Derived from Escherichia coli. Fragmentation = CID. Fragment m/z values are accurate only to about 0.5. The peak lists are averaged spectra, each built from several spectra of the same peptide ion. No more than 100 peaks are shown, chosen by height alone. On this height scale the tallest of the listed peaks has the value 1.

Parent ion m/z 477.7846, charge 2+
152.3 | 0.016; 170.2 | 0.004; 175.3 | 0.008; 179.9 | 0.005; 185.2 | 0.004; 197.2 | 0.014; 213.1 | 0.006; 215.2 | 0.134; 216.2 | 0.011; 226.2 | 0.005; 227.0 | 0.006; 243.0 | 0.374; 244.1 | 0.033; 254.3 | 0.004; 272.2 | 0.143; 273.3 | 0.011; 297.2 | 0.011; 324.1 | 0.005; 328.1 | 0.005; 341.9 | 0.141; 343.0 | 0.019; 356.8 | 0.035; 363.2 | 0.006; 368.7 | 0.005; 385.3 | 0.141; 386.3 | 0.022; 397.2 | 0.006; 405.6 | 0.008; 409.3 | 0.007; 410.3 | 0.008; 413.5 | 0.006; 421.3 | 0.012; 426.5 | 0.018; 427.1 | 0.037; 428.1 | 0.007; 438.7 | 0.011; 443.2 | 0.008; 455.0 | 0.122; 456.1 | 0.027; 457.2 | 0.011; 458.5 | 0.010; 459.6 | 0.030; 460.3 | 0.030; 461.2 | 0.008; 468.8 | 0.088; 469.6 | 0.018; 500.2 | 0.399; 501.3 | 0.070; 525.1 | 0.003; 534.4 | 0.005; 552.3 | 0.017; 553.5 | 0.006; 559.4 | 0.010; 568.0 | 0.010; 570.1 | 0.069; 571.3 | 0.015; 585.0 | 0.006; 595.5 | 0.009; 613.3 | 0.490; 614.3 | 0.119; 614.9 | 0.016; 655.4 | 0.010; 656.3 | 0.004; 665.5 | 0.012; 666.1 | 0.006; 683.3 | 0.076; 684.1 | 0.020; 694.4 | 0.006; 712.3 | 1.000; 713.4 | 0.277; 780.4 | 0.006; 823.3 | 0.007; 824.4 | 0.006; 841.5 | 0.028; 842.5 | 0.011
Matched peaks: 215.2 a2, 243.0 b2, 272.2 y2, 341.9 b3, 356.8 y6²⁺, 385.3 y3, 386.3 y3 M+1, 427.1 a4, 455.0 b4, 456.1 b4 M+1, 468.8 precursor-H2O²⁺, 500.2 y4, 501.3 y4 M+1, 570.1 b5, 613.3 y5, 614.3 y5 M+1, 683.3 b6, 712.3 y6, 713.4 y6 M+1, 841.5 y7, 842.5 y7 M+1
Peptide call: LEVLDIPR, probability 0.99
Modified residues: none | Elemental formula: C43H75N11O13 | Monoisotopic mass: 953.5546 Da | Protein: Glycerol kinase (glpK, P0A6F3) | Position in protein: 205-212 | Order taken from the database: P7-R8